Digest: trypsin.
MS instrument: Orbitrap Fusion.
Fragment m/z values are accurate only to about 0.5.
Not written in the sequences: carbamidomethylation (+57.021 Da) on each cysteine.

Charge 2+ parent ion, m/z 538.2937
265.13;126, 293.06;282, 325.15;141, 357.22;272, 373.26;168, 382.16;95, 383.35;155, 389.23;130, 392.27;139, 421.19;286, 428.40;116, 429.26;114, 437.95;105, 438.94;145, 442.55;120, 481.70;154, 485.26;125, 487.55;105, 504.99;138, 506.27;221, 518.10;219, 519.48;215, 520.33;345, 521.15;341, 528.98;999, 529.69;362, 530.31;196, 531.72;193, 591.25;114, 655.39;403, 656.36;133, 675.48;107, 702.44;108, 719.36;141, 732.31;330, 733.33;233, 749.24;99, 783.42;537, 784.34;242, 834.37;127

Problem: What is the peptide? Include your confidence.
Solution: YEQIGGAPLK - secure, 98%

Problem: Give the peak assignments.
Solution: 265.13 (a2); 293.06 (b2); 357.22 (y3); 392.27 (y8^2); 421.19 (b3); 428.40 (y4); 485.26 (y5); 506.27 (a4); 528.98 (parent-H2O^2); 591.25 (b5); 655.39 (y7); 656.36 (y7+i); 719.36 (b7); 783.42 (y8); 784.34 (y8+i)